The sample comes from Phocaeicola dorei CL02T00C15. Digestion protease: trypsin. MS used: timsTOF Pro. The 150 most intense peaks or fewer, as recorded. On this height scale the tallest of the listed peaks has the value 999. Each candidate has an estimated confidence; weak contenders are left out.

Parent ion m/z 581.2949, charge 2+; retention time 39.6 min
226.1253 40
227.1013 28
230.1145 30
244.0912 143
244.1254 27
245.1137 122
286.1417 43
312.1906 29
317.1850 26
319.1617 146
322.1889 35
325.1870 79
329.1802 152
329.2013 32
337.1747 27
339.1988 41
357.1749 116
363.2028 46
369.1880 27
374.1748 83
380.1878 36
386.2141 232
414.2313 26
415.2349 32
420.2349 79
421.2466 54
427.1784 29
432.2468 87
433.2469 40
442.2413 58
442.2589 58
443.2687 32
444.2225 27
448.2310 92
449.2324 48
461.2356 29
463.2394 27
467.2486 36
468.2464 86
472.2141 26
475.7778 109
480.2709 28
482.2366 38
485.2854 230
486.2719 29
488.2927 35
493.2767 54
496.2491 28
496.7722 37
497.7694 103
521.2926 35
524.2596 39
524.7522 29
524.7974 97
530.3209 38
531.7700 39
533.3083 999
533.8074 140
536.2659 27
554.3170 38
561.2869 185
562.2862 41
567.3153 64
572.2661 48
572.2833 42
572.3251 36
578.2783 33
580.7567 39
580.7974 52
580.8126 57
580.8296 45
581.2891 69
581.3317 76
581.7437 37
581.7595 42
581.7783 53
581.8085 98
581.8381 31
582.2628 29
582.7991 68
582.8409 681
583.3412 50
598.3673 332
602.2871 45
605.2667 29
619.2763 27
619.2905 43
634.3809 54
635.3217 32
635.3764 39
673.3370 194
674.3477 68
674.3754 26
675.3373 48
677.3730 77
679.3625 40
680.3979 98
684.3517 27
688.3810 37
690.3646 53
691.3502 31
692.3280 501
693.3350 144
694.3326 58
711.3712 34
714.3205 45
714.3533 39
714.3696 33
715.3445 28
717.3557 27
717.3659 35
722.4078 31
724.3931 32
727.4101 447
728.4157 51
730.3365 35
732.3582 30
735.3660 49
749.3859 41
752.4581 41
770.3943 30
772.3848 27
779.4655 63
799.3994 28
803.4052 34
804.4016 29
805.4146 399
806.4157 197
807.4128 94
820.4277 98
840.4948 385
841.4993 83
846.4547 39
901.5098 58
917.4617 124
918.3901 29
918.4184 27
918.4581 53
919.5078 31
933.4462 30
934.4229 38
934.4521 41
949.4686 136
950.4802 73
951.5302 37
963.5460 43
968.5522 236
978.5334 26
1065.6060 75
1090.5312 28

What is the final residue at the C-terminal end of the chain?
K, lysine.

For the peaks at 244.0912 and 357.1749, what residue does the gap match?
Observed difference: 113.0837. Matching residue: leucine or isoleucine (L/I). Residue mass: 113.0841.

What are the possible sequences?
AGDIIMEIN[Deamidated]GK (prob. 95%)

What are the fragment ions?
244.0912 b3+ | 319.1617 y3+ | 329.1802 a4+ | 357.1749 b4+ | 414.2313 y4-H2O+ | 432.2468 y4+ | 433.2469 y4+ isotope | 561.2869 y5+ | 562.2862 y5+ isotope | 572.2833 precursor-H2O++ | 692.3280 y6+ | 693.3350 y6+ isotope | 694.3326 y6+ 2nd isotope | 730.3365 b7+ | 805.4146 y7+ | 806.4157 y7+ isotope | 807.4128 y7+ 2nd isotope | 1090.5312 y10+

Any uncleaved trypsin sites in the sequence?
The peptide contains none.